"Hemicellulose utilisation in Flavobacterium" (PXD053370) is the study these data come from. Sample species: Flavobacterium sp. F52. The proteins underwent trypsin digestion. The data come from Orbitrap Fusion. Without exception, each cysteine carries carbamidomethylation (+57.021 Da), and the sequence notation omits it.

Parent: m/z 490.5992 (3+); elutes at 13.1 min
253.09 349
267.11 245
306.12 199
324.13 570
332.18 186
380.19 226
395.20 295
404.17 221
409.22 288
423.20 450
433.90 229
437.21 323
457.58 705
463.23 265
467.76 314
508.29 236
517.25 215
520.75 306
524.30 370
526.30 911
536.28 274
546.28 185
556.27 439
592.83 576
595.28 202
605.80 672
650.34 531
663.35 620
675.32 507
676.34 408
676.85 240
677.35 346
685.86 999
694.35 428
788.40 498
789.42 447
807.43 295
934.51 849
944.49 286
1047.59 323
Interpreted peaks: 526.30 (y4), 663.35 (y5 +H), 332.18 (y5^2), 934.51 (y8 +GTI), 467.76 (y8^2), 1047.59 (y9 +L), 524.30 (y9^2), 592.83 (y10^2 +H), 650.34 (y11^2 +D), 433.90 (y11^3), 685.86 (y12^2 +A), 457.58 (y12^3), 423.20 (b4), 536.28 (b5 +L), 694.35 (b7 +GT), 807.43 (b8 +I), 944.49 (b9 +H), 605.80 (b11^2 +HE), 508.29 (y4-18), 676.85 (y12-18^2), 677.35 (y12-17^2), 676.34 (b7-18), 789.42 (b8-18), 395.20 (a4), 253.09 (internal DH), 267.11 (internal HE), 324.13 (internal ADH), 380.19 (internal HEI), 404.17 (internal HHE), 409.22 (internal HLGT), 437.21 (internal ADHL), 517.25 (internal IHHE)
First choice: VADHLGTIHHEIK
Match probability: 0.50
Other candidates: VADHIGTIHHEIK 0.50